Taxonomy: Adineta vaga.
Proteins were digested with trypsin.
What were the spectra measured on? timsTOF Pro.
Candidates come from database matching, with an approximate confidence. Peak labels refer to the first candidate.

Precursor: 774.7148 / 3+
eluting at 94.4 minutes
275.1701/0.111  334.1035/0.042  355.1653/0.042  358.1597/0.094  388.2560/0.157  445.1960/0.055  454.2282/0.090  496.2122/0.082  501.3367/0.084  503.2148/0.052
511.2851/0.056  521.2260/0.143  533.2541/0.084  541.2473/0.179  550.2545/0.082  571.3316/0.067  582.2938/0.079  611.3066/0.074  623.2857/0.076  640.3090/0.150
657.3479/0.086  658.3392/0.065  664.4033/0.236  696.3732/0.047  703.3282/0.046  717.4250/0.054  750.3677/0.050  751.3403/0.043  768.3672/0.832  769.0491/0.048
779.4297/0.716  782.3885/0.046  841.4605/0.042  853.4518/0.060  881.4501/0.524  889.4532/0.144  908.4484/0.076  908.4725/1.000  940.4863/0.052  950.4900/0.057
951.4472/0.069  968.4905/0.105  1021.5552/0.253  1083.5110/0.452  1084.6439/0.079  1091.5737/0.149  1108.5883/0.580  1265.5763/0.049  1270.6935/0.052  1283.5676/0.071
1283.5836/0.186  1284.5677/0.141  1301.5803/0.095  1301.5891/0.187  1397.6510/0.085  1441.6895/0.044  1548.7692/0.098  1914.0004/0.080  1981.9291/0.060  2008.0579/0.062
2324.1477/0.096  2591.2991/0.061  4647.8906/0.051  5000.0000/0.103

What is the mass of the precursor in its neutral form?
Mass (neutral) 2321.123 Da, computed as (m/z − 1.00728) × 3.

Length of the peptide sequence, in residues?
21 residues.

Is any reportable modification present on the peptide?
No, there is none to report.

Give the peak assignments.
y3 (275.1701), int(LED) (358.1597), y4 (388.2560), int(SLED) (445.1960), int(PGAEV) (454.2282), y5 (501.3367), y9^2+ (511.2851), int(LEDY) (521.2260), y11-H2O^2+ (611.3066), b6 (640.3090), y6 (664.4033), b7-NH3 (751.3403), b7 (768.3672), y7 (779.4297), a8 (853.4518), b8 (881.4501), y8 (908.4725), a9 (940.4863), b9 (968.4905), y9 (1021.5552), b10 (1083.5110), y10 (1108.5883), b12-H2O (1283.5676), b12-NH3 (1284.5677), b12 (1301.5803), b13-NH3 (1397.6510), y13 (1441.6895)

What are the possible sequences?
  WPGAEVQISDMSLEDYILGAK	0.99

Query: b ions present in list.
b6, b7, b8, b9, b10 and b12.

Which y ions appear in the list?
y3, y4, y5, y6, y7, y8, y9, y10 and y13.

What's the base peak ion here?
The annotation at m/z 908.4725 is y8, which stands for the last 8 residues (EDYILGAK), charge 1+.